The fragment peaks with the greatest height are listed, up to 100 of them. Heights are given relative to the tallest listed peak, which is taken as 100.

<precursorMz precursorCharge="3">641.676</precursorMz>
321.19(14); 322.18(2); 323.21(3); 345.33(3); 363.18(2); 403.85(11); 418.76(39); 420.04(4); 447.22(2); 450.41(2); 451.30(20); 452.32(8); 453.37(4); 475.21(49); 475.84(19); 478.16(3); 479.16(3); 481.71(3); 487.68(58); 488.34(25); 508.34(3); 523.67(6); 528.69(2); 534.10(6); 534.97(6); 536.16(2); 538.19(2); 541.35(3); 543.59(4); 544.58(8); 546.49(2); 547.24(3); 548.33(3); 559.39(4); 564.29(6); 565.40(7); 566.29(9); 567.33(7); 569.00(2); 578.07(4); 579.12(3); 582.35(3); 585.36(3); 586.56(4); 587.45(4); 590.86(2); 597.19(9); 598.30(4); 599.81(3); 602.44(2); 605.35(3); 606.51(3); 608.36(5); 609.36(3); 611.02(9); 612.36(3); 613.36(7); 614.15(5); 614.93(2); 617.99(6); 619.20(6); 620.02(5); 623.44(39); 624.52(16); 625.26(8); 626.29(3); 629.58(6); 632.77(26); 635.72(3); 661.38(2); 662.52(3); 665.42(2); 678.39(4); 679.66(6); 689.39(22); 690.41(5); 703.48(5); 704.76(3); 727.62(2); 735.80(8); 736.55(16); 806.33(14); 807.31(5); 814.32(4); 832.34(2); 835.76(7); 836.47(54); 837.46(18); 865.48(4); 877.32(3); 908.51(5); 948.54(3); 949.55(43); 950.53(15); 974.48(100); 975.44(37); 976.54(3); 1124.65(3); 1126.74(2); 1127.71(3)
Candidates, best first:
#1 [TMTpro]-DLGVFIPAPM[Oxidation]AQGMR (60%)
#2 [TMTpro]-DLGVFIPAPMAQGM[Oxidation]R (35%)
The site of the modification is ambiguous.
Source protein: Eukaryotic translation initiation factor 4 gamma 2 (EIF4G2, P78344)
Protein positions: 333-347
Precursor neutral mass: 1922.006 Da
Assigned peaks, assuming the first:
* 363.18 = y3
* 403.85 = y7 2+
* 418.76 = b5 2+
* 487.68 = y9 2+
* 689.39 = b4
* 690.41 = b4 iso1
* 806.33 = y7
* 807.31 = y7 iso1
* 836.47 = b5
* 837.46 = b5 iso1
* 877.32 = y8
* 949.55 = b6
* 950.53 = b6 iso1
* 974.48 = y9
* 975.44 = y9 iso1

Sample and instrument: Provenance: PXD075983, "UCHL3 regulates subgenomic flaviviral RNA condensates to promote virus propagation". Organism(s): Homo sapiens. Sample conditions: strain: HEK293; material: streptavidin pulldown of cell lysate; extract: biotinylated proteins (BASU proximity labelling, streptavidin enrichment); mixed conditions: ZIKV sfRNA-BoxB or control RNA motif, Zika virus or mock infection. Digestion protease: trypsin. MS instrument: Q Exactive HF | fragmentation: CID. Fragments were measured at unit resolution, so match them within 0.5 m/z.